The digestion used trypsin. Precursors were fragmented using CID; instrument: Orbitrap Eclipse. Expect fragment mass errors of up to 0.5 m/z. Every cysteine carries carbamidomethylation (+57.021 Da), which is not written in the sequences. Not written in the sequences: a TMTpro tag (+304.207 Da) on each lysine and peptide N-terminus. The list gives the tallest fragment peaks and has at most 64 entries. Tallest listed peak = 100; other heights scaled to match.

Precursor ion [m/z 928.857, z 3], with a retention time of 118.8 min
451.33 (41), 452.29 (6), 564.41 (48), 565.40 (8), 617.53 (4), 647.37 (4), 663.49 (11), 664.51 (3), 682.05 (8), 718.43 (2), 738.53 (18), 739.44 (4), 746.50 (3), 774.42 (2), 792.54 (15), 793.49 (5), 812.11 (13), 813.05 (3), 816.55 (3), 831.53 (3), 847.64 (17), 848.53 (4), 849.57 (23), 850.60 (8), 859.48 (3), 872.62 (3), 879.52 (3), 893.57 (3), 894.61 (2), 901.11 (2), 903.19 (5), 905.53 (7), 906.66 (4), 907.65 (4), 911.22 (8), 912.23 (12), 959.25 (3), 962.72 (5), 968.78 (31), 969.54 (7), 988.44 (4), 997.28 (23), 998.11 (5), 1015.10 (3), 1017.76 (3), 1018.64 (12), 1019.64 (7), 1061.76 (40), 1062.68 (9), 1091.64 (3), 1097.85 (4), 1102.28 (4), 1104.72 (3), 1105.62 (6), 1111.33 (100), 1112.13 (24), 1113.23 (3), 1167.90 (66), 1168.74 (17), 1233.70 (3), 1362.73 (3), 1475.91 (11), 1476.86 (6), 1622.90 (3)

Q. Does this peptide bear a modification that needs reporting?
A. No.

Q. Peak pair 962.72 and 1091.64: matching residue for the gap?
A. The interval measures 128.92 and matches glutamate (E), residue mass 129.04.

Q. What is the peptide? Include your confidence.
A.
1. ESGDVLLSGAEIFAELGEVIK (99%)

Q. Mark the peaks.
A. y1 +K = 451.33, y2 +I = 564.41, y3 +V = 663.49, y4 +E = 792.54, y5 +G = 849.57, y6 +L = 962.72, y7 +E = 1091.64, b6 = 905.53, b7 +L = 1018.64, b8 +S = 1105.62, b10 +GA = 1233.70, b10++ = 617.53, b11 +E = 1362.73, b11++ = 682.05, b12 +I = 1475.91, b12++ = 738.53, b14++ +FA = 847.64, b15++ +E = 912.23, b16++ +L = 968.78, b18++ +GE = 1061.76, b19++ +V = 1111.33, b20++ +I = 1167.90, b5-H2O = 774.42, b15-H2O++ = 903.19, b19-H2O++ = 1102.28, y12++ or b13++ = 812.11, y16++ or b17++ = 997.28, y1 isotope = 452.29, y2 isotope = 565.40, y3 isotope = 664.51, y4 isotope = 793.49, y5 isotope = 850.60, b6 isotope = 906.66, b7 isotope = 1019.64, b12 isotope = 1476.86

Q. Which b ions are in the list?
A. b6, b7, b8, b10, b11, b12, b14, b15, b16, b18, b19 and b20.

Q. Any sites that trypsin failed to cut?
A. No, none.

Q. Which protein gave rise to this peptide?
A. Ketimine reductase mu-crystallin (CRYM, Q14894), residues 257 to 277.

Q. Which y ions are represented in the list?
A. y1, y2, y3, y4, y5, y6 and y7.